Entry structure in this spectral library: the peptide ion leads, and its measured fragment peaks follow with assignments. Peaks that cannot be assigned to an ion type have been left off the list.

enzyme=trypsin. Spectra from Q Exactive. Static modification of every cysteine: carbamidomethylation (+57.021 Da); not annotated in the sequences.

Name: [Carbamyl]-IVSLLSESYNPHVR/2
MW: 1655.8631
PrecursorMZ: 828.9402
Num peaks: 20
129.1022 407 a1
136.0761 103 Y immonium
157.0970 409 b1
173.1288 59 SL-CO internal
175.1196 221 y1
201.1246 59 SL internal
256.1638 349 b2
325.1862 845 b3-H2O
343.1989 231 b3
438.2714 574 b4-H2O
456.2901 96 b4
508.3001 442 y4
569.3652 87 b5
622.3466 115 y5
785.4099 111 y6
872.4373 437 y7
1001.4786 212 y8
1088.5111 999 y9
1201.6002 674 y10
1401.7223 200 y12
Assignment confidence: 0.90